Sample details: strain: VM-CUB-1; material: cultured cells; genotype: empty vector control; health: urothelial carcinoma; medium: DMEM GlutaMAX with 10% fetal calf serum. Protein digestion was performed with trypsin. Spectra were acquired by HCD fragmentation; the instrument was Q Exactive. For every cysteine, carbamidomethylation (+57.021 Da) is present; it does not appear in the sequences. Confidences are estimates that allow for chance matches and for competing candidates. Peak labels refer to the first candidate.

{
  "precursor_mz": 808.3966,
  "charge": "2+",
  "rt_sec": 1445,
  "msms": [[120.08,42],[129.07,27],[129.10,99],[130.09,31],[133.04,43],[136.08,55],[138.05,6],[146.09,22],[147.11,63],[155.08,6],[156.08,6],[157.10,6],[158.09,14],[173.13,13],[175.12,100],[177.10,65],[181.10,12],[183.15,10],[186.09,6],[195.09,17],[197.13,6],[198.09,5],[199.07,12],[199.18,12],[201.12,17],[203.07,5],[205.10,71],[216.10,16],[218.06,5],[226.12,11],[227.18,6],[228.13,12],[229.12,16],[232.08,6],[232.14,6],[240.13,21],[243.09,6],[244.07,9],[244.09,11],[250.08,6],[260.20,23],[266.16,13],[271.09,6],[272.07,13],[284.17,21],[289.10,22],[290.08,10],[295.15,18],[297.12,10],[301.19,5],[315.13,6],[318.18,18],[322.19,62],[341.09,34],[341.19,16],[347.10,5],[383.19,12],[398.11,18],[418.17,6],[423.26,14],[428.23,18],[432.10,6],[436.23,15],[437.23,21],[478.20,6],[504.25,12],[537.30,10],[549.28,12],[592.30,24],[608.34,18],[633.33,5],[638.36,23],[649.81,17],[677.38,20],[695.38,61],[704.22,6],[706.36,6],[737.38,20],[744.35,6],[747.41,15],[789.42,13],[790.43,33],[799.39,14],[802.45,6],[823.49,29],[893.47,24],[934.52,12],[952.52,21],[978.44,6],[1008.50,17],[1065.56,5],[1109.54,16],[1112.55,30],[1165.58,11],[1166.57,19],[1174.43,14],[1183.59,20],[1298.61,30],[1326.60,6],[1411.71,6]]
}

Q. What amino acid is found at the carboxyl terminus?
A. Lysine, symbol K.

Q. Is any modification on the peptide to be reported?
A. Nope.

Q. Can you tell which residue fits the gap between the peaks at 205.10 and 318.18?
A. gap=113.08; residue=leucine or isoleucine (L/I); residue mass=113.08

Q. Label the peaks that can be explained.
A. 147.11 [y1 +K], 284.17 [y2 +H], 341.19 [y3 +G], 428.23 [y4 +S], 638.36 [y6 +PL], 695.38 [y7 +G], 823.49 [y8 +K], 952.52 [y9 +E], 1112.55 [y10 +C], 1183.59 [y11 +A], 592.30 [y11²⁺], 1298.61 [y12 +D], 649.81 [y12²⁺], 1411.71 [y13 +L], 706.36 [y13²⁺], 205.10 [b2 +GF], 318.18 [b3 +L], 504.25 [b5 +DA], 978.44 [b9], 129.10 [y1-H2O], 130.09 [y1-NH3], 266.16 [y2-H2O], 677.38 [y7-H2O], 934.52 [y9-H2O], 1165.58 [y11-H2O], 1166.57 [y11-NH3], 177.10 [a2], 799.39 [prec-H2O²⁺], 347.10 [int(DAC)], 418.17 [int(CEK)], 120.08 [immonium F], 133.04 [immonium C(cam)]

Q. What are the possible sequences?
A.
- GFLDACEKGPLSGHK (confidence 99%)